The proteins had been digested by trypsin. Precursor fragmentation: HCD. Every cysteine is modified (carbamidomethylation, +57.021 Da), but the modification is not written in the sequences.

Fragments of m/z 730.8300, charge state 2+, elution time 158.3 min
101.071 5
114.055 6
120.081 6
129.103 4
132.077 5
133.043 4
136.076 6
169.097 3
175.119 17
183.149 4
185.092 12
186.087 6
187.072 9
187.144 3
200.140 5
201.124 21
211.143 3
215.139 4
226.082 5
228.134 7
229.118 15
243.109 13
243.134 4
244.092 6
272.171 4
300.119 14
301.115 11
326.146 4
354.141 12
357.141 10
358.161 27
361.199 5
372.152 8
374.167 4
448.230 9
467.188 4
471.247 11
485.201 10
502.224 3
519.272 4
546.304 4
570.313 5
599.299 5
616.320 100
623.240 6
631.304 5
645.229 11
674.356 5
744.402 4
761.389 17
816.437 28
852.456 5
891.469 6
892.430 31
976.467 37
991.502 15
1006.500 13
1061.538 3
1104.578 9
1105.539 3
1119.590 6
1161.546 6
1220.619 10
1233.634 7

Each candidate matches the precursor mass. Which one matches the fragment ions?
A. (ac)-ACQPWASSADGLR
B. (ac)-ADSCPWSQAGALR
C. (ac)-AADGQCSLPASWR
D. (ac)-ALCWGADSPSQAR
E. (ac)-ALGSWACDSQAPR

(ac)-AADGQCSLPASWR (C).

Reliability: confident
Interpreted peaks: immonium Q at 101.071, b1 at 114.055, immonium C(cam) at 133.043, internal PA at 169.097, y1 at 175.119, internal LP-CO at 183.149, b2 at 185.092, internal GQ at 186.087, internal AD at 187.072, internal SL at 201.124, internal LP at 211.143, internal ADG at 244.092, b3 at 300.119, internal DGQ at 301.115, b4 at 357.141, y2 at 361.199, internal ADGQ at 372.152, y3 at 448.230, b5-H2O at 467.188, b5 at 485.201, y4 at 519.272, y5-NH3 at 599.299, y5 at 616.320, b6 at 645.229, y7 at 816.437, y8 at 976.467, y10 at 1161.546